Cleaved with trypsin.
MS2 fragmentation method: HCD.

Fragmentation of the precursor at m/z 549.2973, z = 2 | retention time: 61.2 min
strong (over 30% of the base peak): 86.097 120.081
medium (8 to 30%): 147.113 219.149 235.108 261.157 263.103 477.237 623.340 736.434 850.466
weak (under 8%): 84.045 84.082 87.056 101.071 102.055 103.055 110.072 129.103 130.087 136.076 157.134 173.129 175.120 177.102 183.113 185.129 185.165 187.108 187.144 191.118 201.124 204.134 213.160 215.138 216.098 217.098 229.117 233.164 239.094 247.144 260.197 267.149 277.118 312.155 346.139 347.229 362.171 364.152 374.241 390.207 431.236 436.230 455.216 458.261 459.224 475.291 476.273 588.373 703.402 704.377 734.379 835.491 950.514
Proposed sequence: FDVLFESLK (firm)
Modifications: none
Chemical formula: C53H80N10O15
Calculated mass: 1096.5805 Da
Bonds covered: 8 of 8
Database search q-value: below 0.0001
Order taken from the database: none
Fragment annotation:
  84.045 imm E-H2O
  84.082 imm K-NH3
  86.097 imm L/I
  102.055 imm E
  120.081 imm F
  129.103 y1-H2O
  130.087 y1-NH3
  147.113 y1
  173.129 internal SL-CO
  183.113 internal SL-H2O
  185.165 internal VL-CO
  201.124 internal SL
  213.160 internal VL
  235.108 a2
  260.197 y2
  263.103 b2
  277.118 internal FE
  346.139 internal FES-H2O
  347.229 y3
  362.171 b3
  364.152 internal FES
  458.261 y4-H2O
  476.273 y4
  477.237 internal LFES
  623.340 y5
  835.491 y7
  950.514 y8
Another precursor seems to contribute: VFFDITIGGK/2 at m/z 548.81, with y2 204.134, b2 247.144, y3 261.157, y4 374.241, y5 475.291, y6 588.373, y7 703.402, y8 850.466